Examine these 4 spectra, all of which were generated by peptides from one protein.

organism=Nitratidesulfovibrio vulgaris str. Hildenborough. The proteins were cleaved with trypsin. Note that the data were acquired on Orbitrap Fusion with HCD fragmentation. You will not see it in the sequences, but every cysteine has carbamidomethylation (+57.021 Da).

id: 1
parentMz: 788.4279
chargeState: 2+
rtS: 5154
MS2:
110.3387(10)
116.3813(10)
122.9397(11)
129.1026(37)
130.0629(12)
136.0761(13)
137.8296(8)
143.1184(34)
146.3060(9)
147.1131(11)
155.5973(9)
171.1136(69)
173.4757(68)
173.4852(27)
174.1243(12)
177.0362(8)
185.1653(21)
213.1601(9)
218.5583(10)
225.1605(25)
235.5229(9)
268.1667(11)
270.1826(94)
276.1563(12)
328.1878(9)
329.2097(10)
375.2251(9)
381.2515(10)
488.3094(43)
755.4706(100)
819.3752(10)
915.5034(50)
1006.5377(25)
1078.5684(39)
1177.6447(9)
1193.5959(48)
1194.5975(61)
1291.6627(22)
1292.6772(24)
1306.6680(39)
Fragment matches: y1 +K = 147.1131 | y2 +E = 276.1563 | y3 +V = 375.2251 | y4 +L = 488.3094 | y7 +PAV = 755.4706 | y8 +C = 915.5034 | y9 +Y = 1078.5684 | y10 +D = 1193.5959 | y11 +L = 1306.6680 | b2 +GL = 171.1136 | b3 +V = 270.1826 | y1-H2O = 129.1026 | a2 = 143.1184 | int LV-CO = 185.1653 | int LV = 213.1601 | int PAV = 268.1667 | int VLD = 328.1878 | int PAVL = 381.2515 | imm(Y) = 136.0761 | y10+i = 1194.5975
Match: GLVLDYCPAVLVEK
Probability: 0.99

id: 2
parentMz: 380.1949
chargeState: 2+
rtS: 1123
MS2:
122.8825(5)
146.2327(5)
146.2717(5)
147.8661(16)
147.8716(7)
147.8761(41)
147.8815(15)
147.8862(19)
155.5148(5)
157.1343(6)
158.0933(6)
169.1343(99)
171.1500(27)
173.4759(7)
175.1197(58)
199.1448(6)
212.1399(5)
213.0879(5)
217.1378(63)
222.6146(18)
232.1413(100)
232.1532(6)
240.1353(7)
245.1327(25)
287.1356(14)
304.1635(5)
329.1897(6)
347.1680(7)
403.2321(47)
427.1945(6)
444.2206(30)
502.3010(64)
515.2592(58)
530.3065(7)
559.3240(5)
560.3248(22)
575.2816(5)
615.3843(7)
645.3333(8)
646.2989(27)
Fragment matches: y1 +R = 175.1197 | y2 +G = 232.1413 | y3 +D = 347.1680 | y4 +P = 444.2206 | y4^2 = 222.6146 | y5 +A = 515.2592 | y6 +M = 646.2989 | b2 +LM = 245.1327 | y1-NH3 = 158.0933 | y4-NH3 = 427.1945 | a2 = 217.1378 | int PD = 213.0879
Match: LMAPDGR
Probability: 0.99

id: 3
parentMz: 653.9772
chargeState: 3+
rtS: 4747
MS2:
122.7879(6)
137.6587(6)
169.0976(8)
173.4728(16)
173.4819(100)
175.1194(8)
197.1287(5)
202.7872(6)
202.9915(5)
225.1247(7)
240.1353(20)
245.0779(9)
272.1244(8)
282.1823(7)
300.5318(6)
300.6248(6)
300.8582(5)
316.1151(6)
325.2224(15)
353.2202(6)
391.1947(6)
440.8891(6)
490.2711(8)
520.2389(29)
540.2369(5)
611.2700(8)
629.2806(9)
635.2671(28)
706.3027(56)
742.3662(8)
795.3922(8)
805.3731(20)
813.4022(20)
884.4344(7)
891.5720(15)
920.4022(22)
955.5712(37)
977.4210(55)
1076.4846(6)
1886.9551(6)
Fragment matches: y1 +R = 175.1194 | y3 +SE = 391.1947 | y4 +E = 520.2389 | y5 +D = 635.2671 | y6 +A = 706.3027 | y7 +V = 805.3731 | y8 +D = 920.4022 | y9 +G = 977.4210 | y10 +V = 1076.4846 | b6 = 629.2806 | b7 +L = 742.3662 | b8 +A = 813.4022 | b9 +A = 884.4344 | b2-H2O = 225.1247 | b5-H2O = 540.2369 | b6-H2O = 611.2700 | b8-H2O = 795.3922 | int DE = 245.0779 | int EAA = 272.1244 | int DEA = 316.1151
Match: ELDEAALAAVGDVADESER
Probability: 0.99
Probably co-isolated: APALPLALAPVM(+15.99)K (2+), giving b2 = 169.0976 | b3 = 240.1353 | b4 = 353.2202 | y4 = 490.2711 | y9 = 955.5712

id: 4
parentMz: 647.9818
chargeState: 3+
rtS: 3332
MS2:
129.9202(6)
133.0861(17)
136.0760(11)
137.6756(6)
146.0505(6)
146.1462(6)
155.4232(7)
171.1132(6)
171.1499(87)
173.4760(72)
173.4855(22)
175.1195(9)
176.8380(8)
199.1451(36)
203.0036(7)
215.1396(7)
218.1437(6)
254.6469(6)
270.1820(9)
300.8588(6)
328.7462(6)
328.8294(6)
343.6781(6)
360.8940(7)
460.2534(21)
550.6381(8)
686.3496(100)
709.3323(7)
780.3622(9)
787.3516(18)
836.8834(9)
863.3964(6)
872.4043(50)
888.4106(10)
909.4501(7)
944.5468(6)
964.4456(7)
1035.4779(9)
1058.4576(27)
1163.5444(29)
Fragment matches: y1 +R = 175.1195 | y4 +GLD = 460.2534 | y6 +PE = 686.3496 | y6^2 = 343.6781 | y8 +YD = 964.4456 | y9 +A = 1035.4779 | y11 +GA = 1163.5444 | y15^2 = 787.3516 | y16^2 +V = 836.8834 | y17^2 +A = 872.4043 | b2 +VV = 199.1451 | b3 +A = 270.1820 | y17-H2O^2 = 863.3964 | a2 = 171.1499 | int VA = 171.1132 | imm(Y) = 136.0760
Match: VVAVTDGHGAAYDPEGLDR
Probability: 0.99

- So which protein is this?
  Glu/Leu/Phe/Val dehydrogenase family protein (DVU_0964, Q72DG5).

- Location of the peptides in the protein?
  LMAPDGR (83-89), ELDEAALAAVGDVADESER (377-395), VVAVTDGHGAAYDPEGLDR (660-678), GLVLDYCPAVLVEK (888-901).

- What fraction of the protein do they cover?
  Sequence coverage is 6% (59 of 997 residues).